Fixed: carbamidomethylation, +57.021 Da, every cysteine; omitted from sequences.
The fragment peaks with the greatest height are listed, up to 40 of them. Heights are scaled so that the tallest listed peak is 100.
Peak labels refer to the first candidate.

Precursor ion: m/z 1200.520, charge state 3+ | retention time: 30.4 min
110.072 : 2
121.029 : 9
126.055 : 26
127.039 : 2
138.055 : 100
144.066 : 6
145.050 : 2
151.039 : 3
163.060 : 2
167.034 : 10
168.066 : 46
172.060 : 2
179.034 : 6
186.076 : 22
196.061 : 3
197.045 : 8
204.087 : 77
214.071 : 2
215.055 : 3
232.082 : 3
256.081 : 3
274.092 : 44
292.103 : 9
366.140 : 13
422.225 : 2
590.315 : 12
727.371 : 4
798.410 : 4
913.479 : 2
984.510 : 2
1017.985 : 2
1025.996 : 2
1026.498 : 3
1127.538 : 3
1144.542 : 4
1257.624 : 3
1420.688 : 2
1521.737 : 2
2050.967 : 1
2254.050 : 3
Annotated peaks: 422.225 y4; 590.315 y6 +PA; 727.371 y7 +H; 798.410 y8 +A; 984.510 y10 +SV; 1144.542 y11 +C; 1257.624 y12 +I; 1420.688 y13 +Y; 1521.737 y14 +T; 138.055 oxonium HexNAc fragment; 144.066 oxonium HexNAc fragment; 168.066 oxonium HexNAc-2H2O; 186.076 oxonium HexNAc-H2O; 204.087 oxonium HexNAc; 274.092 oxonium NeuAc-H2O; 292.103 oxonium NeuAc; 366.140 oxonium HexHexNAc; 1025.996 Y0(2+); 1127.538 Y1(2+); 2254.050 Y1; 110.072 imm H; 1026.498 Y0(2+) M+1
Interpretation: SSLN(+1548.54)QTYICSVAHPASSTK
Match probability: 90%
Modifications: an N-glycan of composition HexNAc3Hex4NeuAc1 on N4
Theoretical neutral mass: 3598.5238 Da
Cleavages seen: 9 of 18
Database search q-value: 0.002
Species: Equus caballus

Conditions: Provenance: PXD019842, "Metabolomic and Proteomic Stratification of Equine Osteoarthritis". Sample origin: Equus caballus. Conditions of this sample: material: synovial fluid; extract: native (no depletion). enzyme=trypsin. Mass spectrometer: Q Exactive.